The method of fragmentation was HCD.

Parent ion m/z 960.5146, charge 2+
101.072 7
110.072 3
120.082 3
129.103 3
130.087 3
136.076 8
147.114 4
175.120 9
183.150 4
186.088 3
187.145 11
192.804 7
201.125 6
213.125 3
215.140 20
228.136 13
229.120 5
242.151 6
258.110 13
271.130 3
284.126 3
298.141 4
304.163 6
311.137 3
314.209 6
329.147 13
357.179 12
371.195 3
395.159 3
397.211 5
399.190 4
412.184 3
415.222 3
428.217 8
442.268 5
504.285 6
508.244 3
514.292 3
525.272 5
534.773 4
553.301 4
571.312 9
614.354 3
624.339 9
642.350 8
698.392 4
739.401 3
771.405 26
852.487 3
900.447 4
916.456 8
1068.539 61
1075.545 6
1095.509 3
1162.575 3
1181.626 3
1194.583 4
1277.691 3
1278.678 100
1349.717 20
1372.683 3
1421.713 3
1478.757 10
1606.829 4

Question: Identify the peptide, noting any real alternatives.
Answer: TLVQEAPIPAEPGALQ[Deamidated]ER
Confidence: 0.99

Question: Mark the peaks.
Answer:
101.072 → immonium Q
175.120 → y1
187.145 → a2
215.140 → b2
228.136 → int VQ
242.151 → int GAL
258.110 → int QE
284.126 → int EPG
298.141 → int EAP
304.163 → y2
311.137 → int QEA-18
314.209 → b3
329.147 → int QEA
357.179 → int VQE
371.195 → int GALQ[Deamidated]
428.217 → int VQEA
442.268 → b4
534.773 → y10^2+
553.301 → b5-18
571.312 → b5
614.354 → a6
624.339 → b6-18
642.350 → b6
739.401 → b7
771.405 → y7
852.487 → b8
900.447 → y8
1068.539 → y10
1181.626 → y11
1278.678 → y12
1349.717 → y13
1478.757 → y14
1606.829 → y15

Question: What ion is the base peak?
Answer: The peak at m/z 1278.678 is assigned to y12, which represents the last 12 residues (PIPAEPGALQER), charge 1+.

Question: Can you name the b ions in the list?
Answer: b2, b3, b4, b5, b6, b7 and b8.